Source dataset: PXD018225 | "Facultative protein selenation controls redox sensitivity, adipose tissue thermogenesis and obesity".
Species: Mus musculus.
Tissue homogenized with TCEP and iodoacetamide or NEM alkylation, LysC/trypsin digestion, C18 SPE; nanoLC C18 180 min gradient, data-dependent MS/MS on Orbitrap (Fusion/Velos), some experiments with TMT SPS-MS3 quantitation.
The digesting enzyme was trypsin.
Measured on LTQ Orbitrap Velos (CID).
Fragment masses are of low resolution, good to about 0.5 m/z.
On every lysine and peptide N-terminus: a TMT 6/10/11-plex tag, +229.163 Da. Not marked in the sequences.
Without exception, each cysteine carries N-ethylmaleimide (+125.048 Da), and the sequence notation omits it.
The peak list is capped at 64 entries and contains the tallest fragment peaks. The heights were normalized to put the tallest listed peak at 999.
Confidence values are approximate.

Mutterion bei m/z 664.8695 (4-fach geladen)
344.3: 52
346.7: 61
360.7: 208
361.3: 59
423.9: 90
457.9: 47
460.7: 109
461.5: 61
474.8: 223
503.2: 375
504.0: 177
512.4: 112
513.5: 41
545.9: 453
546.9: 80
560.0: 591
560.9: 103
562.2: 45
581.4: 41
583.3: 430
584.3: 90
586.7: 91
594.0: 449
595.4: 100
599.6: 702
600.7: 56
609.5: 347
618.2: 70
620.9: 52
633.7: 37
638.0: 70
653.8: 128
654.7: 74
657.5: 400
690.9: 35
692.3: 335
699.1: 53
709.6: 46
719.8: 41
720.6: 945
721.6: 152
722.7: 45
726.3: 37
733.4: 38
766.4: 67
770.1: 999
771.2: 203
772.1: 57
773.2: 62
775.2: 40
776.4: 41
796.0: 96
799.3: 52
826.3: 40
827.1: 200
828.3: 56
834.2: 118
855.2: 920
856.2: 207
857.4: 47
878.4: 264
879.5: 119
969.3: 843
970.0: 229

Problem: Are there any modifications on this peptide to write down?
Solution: The answer is no.

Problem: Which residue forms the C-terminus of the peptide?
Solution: Arginine [R].

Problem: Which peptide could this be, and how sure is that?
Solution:
* NPAAHCGIVGFKPSYGLVSR (0.99)

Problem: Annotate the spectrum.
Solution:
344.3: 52 [?]
346.7: 61 [?]
360.7: 208 [b5++]
361.3: 59 [y3]
423.9: 90 [?]
457.9: 47 [?]
460.7: 109 [?]
461.5: 61 [?]
474.8: 223 [b6++ or y11-H2O+++]
503.2: 375 [b7++]
504.0: 177 [?]
512.4: 112 [b3]
513.5: 41 [b3 isotope]
545.9: 453 [?]
546.9: 80 [?]
560.0: 591 [b8++]
560.9: 103 [?]
562.2: 45 [?]
581.4: 41 [?]
583.3: 430 [b4]
584.3: 90 [b4 isotope]
586.7: 91 [?]
594.0: 449 [b12+++]
595.4: 100 [?]
599.6: 702 [?]
600.7: 56 [?]
609.5: 347 [b9++]
618.2: 70 [?]
620.9: 52 [?]
633.7: 37 [?]
638.0: 70 [b10++]
653.8: 128 [?]
654.7: 74 [?]
657.5: 400 [?]
690.9: 35 [?]
692.3: 335 [y10++ or y16+++]
699.1: 53 [?]
709.6: 46 [?]
719.8: 41 [?]
720.6: 945 [y11++]
721.6: 152 [?]
722.7: 45 [?]
726.3: 37 [?]
733.4: 38 [?]
766.4: 67 [?]
770.1: 999 [y12++]
771.2: 203 [?]
772.1: 57 [?]
773.2: 62 [?]
775.2: 40 [?]
776.4: 41 [?]
796.0: 96 [?]
799.3: 52 [?]
826.3: 40 [?]
827.1: 200 [?]
828.3: 56 [?]
834.2: 118 [?]
855.2: 920 [y14++]
856.2: 207 [?]
857.4: 47 [?]
878.4: 264 [y8]
879.5: 119 [y8 isotope]
969.3: 843 [y15++]
970.0: 229 [?]

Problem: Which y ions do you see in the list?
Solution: y3, y8, y11, y12, y14 and y15.